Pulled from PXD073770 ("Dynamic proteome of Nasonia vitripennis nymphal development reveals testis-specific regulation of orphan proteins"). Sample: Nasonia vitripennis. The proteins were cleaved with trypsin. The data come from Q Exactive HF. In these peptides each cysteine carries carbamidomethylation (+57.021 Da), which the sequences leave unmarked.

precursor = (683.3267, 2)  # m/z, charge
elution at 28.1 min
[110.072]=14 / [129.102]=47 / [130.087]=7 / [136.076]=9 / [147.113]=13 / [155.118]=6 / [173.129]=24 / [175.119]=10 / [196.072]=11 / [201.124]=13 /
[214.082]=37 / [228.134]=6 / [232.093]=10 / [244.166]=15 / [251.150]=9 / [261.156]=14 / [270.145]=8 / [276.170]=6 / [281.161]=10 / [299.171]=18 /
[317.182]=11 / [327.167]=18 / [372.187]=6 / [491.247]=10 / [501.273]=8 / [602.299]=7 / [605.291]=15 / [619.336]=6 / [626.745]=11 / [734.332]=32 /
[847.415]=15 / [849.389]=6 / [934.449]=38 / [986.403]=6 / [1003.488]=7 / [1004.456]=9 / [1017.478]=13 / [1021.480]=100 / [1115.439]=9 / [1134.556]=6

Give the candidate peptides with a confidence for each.
GSSISSIENTENK
Chance of being right: 99%
Alternative assignments: n/a

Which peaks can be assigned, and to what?
1021.480: y9 | 129.102: y1-H2O | 934.449: y8 | 214.082: b3-H2O | 734.332: y6 | 173.129: SI-CO internal | 327.167: b4-H2O | 847.415: y7 | 605.291: y5 | 261.156: y2 | 201.124: SI internal | 147.113: y1 | 491.247: y4 | 232.093: b3 | 1004.456: y9-NH3 | 130.087: y1-NH3 | 602.299: y11-H2O(2+) | 1134.556: y10 | 372.187: y3-H2O